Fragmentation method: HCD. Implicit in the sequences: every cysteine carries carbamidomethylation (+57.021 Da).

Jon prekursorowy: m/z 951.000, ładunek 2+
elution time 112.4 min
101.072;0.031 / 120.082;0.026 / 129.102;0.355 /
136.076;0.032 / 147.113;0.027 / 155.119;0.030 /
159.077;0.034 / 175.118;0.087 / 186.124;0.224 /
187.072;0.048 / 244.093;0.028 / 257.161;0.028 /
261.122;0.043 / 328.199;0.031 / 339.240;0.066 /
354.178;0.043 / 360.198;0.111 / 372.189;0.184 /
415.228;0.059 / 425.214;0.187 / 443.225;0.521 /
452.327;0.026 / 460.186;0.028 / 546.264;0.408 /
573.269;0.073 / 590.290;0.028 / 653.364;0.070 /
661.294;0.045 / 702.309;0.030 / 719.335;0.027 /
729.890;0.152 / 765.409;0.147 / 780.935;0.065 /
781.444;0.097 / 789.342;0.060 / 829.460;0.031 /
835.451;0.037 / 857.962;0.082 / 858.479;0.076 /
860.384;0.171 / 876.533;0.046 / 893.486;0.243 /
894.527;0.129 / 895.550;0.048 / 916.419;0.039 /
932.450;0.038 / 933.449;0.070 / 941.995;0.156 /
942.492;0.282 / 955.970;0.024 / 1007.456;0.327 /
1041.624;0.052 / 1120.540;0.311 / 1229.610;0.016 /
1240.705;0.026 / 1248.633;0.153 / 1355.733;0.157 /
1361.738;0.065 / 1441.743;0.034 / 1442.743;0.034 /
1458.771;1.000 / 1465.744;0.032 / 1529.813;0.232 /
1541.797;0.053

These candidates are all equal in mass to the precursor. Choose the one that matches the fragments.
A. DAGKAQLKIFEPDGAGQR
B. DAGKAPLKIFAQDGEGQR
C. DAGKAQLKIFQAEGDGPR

Option B.

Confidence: confident
Peak assignments: y1 175.118, y3 360.198, y5 546.264, y6 661.294, y7 789.342, y8 860.384, y9 1007.456, y10 1120.540, y11 1248.633, y13 1458.771, y13++ 729.890, y14 1529.813, y14++ 765.409, y15++ 829.460, y16++ 857.962, y17++ 893.486, b2 187.072, b3 244.093, b4 372.189, b5 443.225, b7 653.364, b12 1240.705, b13 1355.733, b15 1541.797, y13-NH3 1441.743, b4-H2O 354.178, b5-H2O 425.214, b9-H2O 876.533, a2 159.077, a5 415.228, p-H2O++ 941.995, p-NH3++ 942.492, internal GK 186.124, internal AGK 257.161, internal AGKA 328.199, internal PLK 339.240, internal PLKI 452.327, immonium Q 101.072, immonium F 120.082, y13-NH3 isotope 1442.743